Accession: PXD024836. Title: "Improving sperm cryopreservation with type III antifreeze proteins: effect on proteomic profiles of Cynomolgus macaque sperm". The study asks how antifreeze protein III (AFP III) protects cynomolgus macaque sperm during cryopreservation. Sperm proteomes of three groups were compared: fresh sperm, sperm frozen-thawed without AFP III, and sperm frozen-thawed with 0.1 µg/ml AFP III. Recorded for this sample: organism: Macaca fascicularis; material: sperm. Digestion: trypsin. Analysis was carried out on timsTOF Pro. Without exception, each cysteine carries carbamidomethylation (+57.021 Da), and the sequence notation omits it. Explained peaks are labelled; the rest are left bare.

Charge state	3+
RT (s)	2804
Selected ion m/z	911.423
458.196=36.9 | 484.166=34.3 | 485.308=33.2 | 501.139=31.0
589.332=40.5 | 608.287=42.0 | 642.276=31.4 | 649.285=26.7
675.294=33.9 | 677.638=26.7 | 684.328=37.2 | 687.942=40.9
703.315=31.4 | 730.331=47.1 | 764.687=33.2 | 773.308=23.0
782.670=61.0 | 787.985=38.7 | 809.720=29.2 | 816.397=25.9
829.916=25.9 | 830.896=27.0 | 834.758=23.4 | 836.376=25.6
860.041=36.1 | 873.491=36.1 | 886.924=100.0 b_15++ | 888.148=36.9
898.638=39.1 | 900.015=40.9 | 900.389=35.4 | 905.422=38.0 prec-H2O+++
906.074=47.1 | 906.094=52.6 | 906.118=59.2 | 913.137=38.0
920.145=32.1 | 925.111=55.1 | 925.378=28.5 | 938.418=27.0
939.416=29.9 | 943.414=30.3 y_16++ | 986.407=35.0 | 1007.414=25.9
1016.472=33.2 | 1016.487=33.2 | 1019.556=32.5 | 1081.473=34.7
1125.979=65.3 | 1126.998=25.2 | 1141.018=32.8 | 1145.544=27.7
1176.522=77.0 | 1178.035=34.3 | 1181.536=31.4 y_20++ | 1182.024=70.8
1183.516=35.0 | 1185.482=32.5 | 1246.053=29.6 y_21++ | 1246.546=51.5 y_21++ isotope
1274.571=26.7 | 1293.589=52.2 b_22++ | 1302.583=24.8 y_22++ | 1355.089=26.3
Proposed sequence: KIELDTFSECVHEAIQENQEQGK [very likely]
Modified residues: only the fixed ones | Elemental formula: C115H182N32O43S | Monoisotopic mass: 2731.2759 Da | Bond coverage: 6 of 22 | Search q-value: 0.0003